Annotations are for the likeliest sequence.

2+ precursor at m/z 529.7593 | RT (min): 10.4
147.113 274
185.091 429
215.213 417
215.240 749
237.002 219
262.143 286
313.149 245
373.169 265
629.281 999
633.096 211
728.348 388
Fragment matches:
| m/z | ion |
|---|---|
| 147.113 | y1 |
| 262.143 | y2 |
| 313.149 | b4-H2O |
| 373.169 | y3-H2O |
| 629.281 | y5 |
| 728.348 | y6 |
Peptide call: AGTTVTHEDK, probability 0.90
Modifications: none; Formula: C43H71N13O18; Precursor error: +0.0 ppm; Intensity explained: 55%; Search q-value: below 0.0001; Protein's organism: Mycobacterium tuberculosis; Precursor neutral mass: 1057.504 Da; Order taken from the database: A1-T4, T6-E8

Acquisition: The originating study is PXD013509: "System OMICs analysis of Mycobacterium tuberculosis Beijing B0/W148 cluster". Organism of origin: Mycobacterium tuberculosis. Sample details: material: cells; medium: Middlebrook 7H9 with OADC; extract: whole-cell lysate, in-gel trypsin digest. Proteolytic enzyme: trypsin. The mass spectrometer was Q Exactive.